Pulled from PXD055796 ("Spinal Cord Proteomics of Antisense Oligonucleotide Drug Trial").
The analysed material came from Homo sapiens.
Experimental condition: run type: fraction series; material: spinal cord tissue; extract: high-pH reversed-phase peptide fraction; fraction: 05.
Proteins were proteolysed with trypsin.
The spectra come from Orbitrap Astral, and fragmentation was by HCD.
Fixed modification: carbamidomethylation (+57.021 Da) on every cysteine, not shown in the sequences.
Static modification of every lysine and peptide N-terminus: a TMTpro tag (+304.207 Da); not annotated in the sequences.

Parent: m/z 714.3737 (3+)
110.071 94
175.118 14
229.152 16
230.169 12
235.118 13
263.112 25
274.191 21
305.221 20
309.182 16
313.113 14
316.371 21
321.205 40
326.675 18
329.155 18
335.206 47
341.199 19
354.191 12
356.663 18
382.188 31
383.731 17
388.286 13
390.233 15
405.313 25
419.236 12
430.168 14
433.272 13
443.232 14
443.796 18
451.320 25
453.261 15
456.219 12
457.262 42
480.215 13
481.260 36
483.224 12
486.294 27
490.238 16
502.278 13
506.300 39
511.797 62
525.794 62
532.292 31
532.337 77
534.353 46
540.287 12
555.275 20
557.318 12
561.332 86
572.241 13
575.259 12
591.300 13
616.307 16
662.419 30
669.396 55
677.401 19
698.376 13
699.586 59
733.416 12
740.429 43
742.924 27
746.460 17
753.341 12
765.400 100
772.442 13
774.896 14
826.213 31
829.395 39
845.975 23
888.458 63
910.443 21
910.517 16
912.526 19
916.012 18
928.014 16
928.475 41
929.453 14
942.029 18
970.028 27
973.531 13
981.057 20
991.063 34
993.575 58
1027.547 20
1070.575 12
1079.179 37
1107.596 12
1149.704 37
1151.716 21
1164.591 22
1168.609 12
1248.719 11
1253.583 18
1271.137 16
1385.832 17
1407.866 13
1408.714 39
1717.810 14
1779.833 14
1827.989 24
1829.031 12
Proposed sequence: QVHPFHVYPQPGM(+15.99)QR - 98%
Formula: C91[13C]7H146N26[15N]2O24S
Calculated mass: 2140.0961 Da
Precursor error: +1.5 ppm
Backbone bonds with an ion: 8 of 14
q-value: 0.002
Protein: BAG family molecular chaperone regulator 3 (BAG3, O95817)
Protein positions: 107-121
Organism: Homo sapiens
Residues the ladder does not order: V7-Y8, P9-Q14
Assigned peaks: 175.118 is y1, 829.395 is y7, 433.272 is b1, 532.337 is b2, 669.396 is b3, 335.206 is b3++, 383.731 is b4++, 457.262 is b5++, 525.794 is b6++, 443.232 is y4-CH4SO, 540.287 is y5-CH4SO, 765.400 is y7-CH4SO, 1164.591 is y10-CH4SO, 1408.714 is y12-CH4SO, 110.071 is Imm-H